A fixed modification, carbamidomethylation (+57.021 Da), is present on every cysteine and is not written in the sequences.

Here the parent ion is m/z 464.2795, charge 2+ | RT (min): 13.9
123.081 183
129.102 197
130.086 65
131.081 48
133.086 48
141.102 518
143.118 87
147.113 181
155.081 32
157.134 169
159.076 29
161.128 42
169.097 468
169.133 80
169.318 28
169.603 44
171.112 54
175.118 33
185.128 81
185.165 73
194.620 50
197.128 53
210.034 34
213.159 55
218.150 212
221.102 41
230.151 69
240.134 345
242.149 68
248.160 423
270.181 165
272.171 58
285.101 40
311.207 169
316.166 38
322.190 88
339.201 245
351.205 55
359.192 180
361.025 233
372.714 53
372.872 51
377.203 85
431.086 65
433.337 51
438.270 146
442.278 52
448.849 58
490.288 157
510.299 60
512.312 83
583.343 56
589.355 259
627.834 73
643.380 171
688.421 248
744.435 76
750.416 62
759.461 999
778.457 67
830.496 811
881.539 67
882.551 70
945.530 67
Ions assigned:
  147.11 y(1) +K
  248.16 y(2) +T
  377.20 y(3) +Q[Deamidated]
  490.29 y(4) +L
  589.36 y(5) +V
  688.42 y(6) +V
  759.46 y(7) +A
  830.50 y(8) +A
  169.10 b(2) +PA
  240.13 b(3) +A
  339.20 b(4) +V
  438.27 b(5) +V
  129.10 y(1)-H2O
  130.09 y(1)-NH3
  230.15 y(2)-H2O
  359.19 y(3)-H2O
  141.10 a(2)
  311.21 a(4)
  143.12 internal AV-CO
  171.11 internal AV
  185.17 internal VL-CO
  213.16 internal VL
  242.15 internal AAV
  270.18 internal AVV
Candidate peptides:
1. PAAVVLQ[Deamidated]TK (0.99)
Modifications: deamidation on Q7
Calculated mass: 926.5437 Da
Mass error: +0.8 ppm
Order taken from the database: none

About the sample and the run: The specimen is from Homo sapiens. Protease: trypsin. The experiment used HCD for fragmentation.